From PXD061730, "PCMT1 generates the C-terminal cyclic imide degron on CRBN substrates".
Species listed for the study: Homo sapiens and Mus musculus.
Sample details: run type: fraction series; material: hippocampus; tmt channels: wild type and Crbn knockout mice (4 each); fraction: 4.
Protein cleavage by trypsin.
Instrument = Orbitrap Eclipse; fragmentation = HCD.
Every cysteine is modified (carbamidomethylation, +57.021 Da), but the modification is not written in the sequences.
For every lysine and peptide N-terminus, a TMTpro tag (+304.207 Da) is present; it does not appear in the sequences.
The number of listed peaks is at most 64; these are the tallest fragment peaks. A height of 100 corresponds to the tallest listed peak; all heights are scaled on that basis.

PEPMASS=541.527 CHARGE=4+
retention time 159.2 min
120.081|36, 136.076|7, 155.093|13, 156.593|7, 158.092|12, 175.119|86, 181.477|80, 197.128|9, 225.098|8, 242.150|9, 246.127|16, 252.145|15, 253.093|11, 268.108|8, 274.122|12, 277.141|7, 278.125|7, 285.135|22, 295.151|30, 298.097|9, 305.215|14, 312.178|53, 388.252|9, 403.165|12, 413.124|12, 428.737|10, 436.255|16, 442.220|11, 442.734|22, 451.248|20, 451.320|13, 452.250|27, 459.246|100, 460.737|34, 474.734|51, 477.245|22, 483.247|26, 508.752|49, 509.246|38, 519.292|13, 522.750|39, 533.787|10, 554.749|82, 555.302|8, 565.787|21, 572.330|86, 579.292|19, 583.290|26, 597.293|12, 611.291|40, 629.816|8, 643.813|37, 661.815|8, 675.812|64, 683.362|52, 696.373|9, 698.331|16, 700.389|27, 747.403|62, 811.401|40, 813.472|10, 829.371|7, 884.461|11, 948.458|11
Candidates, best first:
- MM[Oxidation]LDHCLELQLFHR	weak, 55%
- M[Oxidation]MLDHCLELQLFHR	weak, 45%
The site of the modification is ambiguous.
Protein: Spectrin alpha chain, non-erythrocytic 1 (Sptan1, P16546)
Measured neutral mass: 2162.079 Da
Identified fragments (best match): y3 459.246 | y1 175.119 | y4 572.330 | b6²⁺ 554.749 | b8²⁺ 675.812 | b4-CH4SO 747.403 | y2 312.178 | y5-NH3 683.362 | b5²⁺ 474.734 | b7²⁺ 611.291 | b4 811.401 | Imm-F 120.081 | y2-NH3 295.151 | y5 700.389 | b2 583.290 | int(FH) 285.135 | b1 436.255 | int(CL-CO) 246.127 | tag ion 305.215 | b2-CH4SO 519.292 | y1-NH3 158.092 | int(CL) 274.122 | int(DHC) 413.124 | int(CLE) 403.165 | y3-NH3 442.220 | b5-CH4SO 884.461 | int(DH) 253.093 | b5 948.458 | y6 813.472 | b3 696.373 | int(LQ) 242.150 | int(HC) 298.097 | int(DH-CO) 225.098 | y2²⁺ 156.593